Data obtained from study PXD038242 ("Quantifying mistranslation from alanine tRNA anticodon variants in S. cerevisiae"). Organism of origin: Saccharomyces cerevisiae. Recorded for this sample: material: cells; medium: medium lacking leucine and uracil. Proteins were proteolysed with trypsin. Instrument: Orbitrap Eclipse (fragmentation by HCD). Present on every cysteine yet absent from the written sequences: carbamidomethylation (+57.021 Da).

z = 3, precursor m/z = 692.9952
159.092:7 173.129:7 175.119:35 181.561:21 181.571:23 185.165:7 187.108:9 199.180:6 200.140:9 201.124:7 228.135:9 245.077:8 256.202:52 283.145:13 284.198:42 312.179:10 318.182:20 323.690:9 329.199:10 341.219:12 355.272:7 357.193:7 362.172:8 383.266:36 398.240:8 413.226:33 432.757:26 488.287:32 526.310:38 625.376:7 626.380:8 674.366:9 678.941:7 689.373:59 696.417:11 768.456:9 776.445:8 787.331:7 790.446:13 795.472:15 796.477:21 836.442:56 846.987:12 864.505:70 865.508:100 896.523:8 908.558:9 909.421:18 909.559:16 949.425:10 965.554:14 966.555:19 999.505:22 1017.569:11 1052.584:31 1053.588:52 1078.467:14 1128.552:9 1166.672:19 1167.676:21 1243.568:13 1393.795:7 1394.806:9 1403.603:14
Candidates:
1. FK[Acetyl]K[Acetyl]WCDEYFYITHR (confidence 60%)
2. [Acetyl]-FKK[Acetyl]WCDEYFYITHR (confidence 10%)
3. anything else (confidence 30%)
Precursor neutral mass: 2075.964 Da
Identified fragments, assuming the first: immonium W 159.092, y1 175.119, y2 312.179, b2 318.182, y3 413.226, b3 488.287, y4 526.310, b4 674.366, y5 689.373, y6 836.442, b6 949.425, y7 999.505, b7 1078.467, y8 1128.552, y9 1243.568, y10 1403.603